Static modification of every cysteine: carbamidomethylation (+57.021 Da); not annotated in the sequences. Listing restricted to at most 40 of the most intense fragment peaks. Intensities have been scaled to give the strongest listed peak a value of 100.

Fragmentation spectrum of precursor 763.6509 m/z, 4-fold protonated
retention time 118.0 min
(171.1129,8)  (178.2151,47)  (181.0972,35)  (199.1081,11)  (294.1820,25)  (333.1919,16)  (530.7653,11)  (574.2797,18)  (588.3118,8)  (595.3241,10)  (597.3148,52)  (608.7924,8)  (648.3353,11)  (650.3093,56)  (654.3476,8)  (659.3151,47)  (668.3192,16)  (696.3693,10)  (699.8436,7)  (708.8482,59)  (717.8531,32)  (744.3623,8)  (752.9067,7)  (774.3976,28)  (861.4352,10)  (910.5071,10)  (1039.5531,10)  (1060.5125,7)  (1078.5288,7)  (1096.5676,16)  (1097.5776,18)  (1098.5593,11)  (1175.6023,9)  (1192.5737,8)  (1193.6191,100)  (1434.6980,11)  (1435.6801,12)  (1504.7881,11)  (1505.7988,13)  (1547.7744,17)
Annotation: {"y(2)": 333.1919, "y(4)": 595.3241, "y(5)": 696.3693, "y(7)": 910.5071, "y(8)": 1039.5531, "y(9)": 1096.5676, "y(10)": 1193.6191, "y(10)^2+": 597.3148, "y(13)": 1504.7881, "y(13)^2+": 752.9067, "y(21)^2+": 1175.6023, "b(10)": 1060.5125, "b(10)^2+": 530.7653, "b(11)^2+": 574.2797, "b(13)^2+": 668.3192, "b(14)": 1434.6980, "b(14)^2+": 717.8531, "b(15)": 1547.7744, "b(15)^2+": 774.3976, "y(10)-H2O^2+": 588.3118, "b(12)-H2O^2+": 608.7924, "b(13)-H2O^2+": 659.3151, "b(14)-H2O^2+": 708.8482, "internal PT-CO": 171.1129, "internal PT-H2O": 181.0972, "internal PT": 199.1081, "y(9) 13C": 1097.5776, "y(13) 13C": 1505.7988}
Ranking: {"SIHAHGVQTESSTVIPTLPGETLTYVWK": "highly likely, 90%"}
Formula: C138H215N35O43
Calculated monoisotopic mass: 3050.5713 Da
Intensity explained: 74%
Observed mass: 3050.574 Da
Residues whose order the peaks leave open: S1-V7, Q8-E10, S12-T13, P16-L18, T22-L23, Y25-V26, W27-K28

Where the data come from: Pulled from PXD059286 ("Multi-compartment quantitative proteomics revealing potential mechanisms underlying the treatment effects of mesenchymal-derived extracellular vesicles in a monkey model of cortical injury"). The sample was taken from Macaca mulatta. Experimental condition: material: depleted plasma; health: cortical injury of primary motor cortex; time: 14 days after injury (before second infusion). Digested with trypsin. Instrument: Orbitrap Fusion Lumos; fragmentation: HCD.